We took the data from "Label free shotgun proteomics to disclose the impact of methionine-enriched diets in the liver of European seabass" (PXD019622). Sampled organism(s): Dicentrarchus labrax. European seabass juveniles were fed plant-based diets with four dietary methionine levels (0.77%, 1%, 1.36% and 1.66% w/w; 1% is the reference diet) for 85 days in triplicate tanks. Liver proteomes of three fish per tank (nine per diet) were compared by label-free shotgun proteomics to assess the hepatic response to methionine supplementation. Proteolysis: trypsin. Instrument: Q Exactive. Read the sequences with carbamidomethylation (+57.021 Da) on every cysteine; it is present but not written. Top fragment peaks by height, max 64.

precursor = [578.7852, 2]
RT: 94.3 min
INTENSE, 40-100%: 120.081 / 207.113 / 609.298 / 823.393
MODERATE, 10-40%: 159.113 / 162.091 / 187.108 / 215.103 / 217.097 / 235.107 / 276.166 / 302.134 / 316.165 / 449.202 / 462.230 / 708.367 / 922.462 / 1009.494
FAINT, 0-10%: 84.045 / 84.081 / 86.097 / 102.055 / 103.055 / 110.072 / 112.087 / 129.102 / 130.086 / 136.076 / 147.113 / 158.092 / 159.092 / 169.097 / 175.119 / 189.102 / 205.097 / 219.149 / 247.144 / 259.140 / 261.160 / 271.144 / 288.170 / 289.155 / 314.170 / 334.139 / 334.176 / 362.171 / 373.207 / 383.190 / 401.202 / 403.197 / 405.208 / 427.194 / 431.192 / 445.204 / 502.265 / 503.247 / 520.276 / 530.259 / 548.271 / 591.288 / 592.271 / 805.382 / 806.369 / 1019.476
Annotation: immonium E-H2O (84.05) | immonium E (102.06) | immonium R-NH3 (112.09) | immonium F (120.08) | y1-NH3 (158.09) | internal SV-CO (159.11) | internal SV-H2O (169.10) | y1 (175.12) | internal SV (187.11) | internal FG (205.10) | a2 (207.11) | internal VD (215.10) | b2-H2O (217.10) | internal VF-CO (219.15) | b2 (235.11) | internal VF (247.14) | y2-NH3 (259.14) | y2 (276.17) | internal SVD (302.13) | internal VDV (314.17) | b3-H2O (316.17) | internal FGE (334.14) | b3 (334.18) | internal DVF (362.17) | internal SVDV (401.20) | y7-H2O^2+ (403.20) | y3 (405.21) | b4-H2O (431.19) | y4-NH3 (445.20) | b4 (449.20) | y4 (462.23) | a5 (520.28) | b5-H2O (530.26) | b5 (548.27) | y5-H2O (591.29) | y5-NH3 (592.27) | y5 (609.30) | y6 (708.37) | y7-H2O (805.38) | y7-NH3 (806.37) | y7 (823.39) | y8 (922.46) | y9 (1009.49)
Matches:
- FSVDVFGETR [99%]
Monoisotopic mass: 1155.5560 Da
Precursor mass error: -0.2 ppm
Protein match: Homogentisate 1,2-dioxygenase (hgd, A0A8C4HIJ2)
Protein's organism: Dicentrarchus labrax
Observed mass: 1155.556 Da
Residues the ladder does not order: none